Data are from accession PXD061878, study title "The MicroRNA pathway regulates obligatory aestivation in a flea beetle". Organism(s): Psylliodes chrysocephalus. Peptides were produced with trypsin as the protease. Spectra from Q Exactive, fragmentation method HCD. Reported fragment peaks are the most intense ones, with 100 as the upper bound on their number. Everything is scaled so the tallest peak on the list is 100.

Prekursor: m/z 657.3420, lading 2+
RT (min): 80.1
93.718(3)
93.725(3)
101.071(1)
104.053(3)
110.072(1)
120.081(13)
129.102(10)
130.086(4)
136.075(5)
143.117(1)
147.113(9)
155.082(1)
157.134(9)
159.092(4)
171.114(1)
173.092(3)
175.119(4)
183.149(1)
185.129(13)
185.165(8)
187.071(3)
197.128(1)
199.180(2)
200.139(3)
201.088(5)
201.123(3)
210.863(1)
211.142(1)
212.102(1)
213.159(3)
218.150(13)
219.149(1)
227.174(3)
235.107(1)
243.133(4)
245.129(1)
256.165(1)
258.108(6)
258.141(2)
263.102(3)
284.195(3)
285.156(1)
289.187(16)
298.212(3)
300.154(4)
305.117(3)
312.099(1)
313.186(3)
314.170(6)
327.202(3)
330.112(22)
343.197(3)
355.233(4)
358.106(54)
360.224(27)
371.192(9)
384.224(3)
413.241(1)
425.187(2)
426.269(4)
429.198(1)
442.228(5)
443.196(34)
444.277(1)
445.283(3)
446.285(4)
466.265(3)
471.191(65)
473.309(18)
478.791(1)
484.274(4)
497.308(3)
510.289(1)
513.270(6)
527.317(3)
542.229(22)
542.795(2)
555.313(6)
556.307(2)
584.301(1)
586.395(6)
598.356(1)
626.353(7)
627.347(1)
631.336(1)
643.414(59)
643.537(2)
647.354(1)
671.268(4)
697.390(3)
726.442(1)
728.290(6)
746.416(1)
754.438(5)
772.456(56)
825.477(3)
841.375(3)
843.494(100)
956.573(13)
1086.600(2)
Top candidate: C[+39.9949]DVIAEGIIAAAK
Estimated confidence: fair
Ion assignments: 147.113 -> y1; 218.150 -> y2; 289.187 -> y3; 360.224 -> y4; 473.309 -> y5; 586.395 -> y6; 643.414 -> y7; 772.456 -> y8; 843.494 -> y9; 956.573 -> y10; 478.791 -> y10++; 358.106 -> b3; 471.191 -> b4; 542.229 -> b5; 671.268 -> b6; 728.290 -> b7; 841.375 -> b8; 129.102 -> y1-H2O; 130.086 -> y1-NH3; 200.139 -> y2-H2O; 201.123 -> y2-NH3; 343.197 -> y4-NH3; 825.477 -> y9-H2O; 413.241 -> y9-H2O++; 330.112 -> a3; 443.196 -> a4; 143.117 -> int(GI-CO); 157.134 -> int(IA-CO); 171.114 -> int(GI); 173.092 -> int(AE-CO); 185.129 -> int(IA); 185.165 -> int(VI-CO); 187.071 -> int(EG); 199.180 -> int(II-CO); 201.088 -> int(AE); 213.159 -> int(VI); 227.174 -> int(II); 256.165 -> int(IAA); 258.108 -> int(AEG); 284.195 -> int(VIA); 298.212 -> int(IIA); 300.154 -> int(EGI); 314.170 -> int(IAE); 327.202 -> int(IAAA); 355.233 -> int(GIIA); 371.192 -> int(IAEG)